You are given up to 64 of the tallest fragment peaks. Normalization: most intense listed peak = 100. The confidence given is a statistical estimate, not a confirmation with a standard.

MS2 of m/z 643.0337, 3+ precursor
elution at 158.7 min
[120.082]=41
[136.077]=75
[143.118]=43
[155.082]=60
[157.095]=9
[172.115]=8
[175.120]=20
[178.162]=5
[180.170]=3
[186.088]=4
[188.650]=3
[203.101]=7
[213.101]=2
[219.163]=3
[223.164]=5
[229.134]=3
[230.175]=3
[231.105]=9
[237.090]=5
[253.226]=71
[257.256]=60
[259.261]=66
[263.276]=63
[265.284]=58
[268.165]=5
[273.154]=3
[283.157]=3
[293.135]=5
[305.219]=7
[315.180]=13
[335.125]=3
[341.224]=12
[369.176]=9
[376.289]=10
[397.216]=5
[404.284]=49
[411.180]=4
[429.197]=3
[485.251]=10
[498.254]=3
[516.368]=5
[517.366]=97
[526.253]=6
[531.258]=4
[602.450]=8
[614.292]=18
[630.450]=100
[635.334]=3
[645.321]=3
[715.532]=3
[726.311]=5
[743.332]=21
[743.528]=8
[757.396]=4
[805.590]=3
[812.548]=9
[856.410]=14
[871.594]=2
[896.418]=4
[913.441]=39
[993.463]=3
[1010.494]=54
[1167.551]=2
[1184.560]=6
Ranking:
#1 [TMTpro]-VLLLSSPGLEEFYR, almost certain
Calculated mass: 1926.0787 Da
Mass error: +0.3 ppm
Backbone bonds with an ion: 11 of 13
Order taken from the database: F12-Y13
Fragment annotation: F immonium = 120.082 | Y immonium = 136.077 | int. PG = 155.082 | y1 = 175.120 | int. PGL = 268.165 | a1 = 376.289 | b1 = 404.284 | int. GLEE = 429.197 | y3 = 485.251 | b2 = 517.366 | int. PGLEE = 526.253 | a3 = 602.450 | y4 = 614.292 | b3 = 630.450 | y5-NH3 = 726.311 | y5 = 743.332 | b4 = 743.528 | b5-H2O = 812.548 | y6 = 856.410 | y7-NH3 = 896.418 | y7 = 913.441 | y8-NH3 = 993.463 | y8 = 1010.494 | y10 = 1184.560

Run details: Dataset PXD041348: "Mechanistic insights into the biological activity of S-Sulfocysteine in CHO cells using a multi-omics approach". Species sampled: Cricetulus griseus. The sample: run type: fraction series; strain: CHO-K1 GS; material: cells; extract: tryptic peptides, high pH reversed-phase fraction; fraction: fraction 4. The enzyme used for digestion was trypsin. Spectrometer: timsTOF Pro.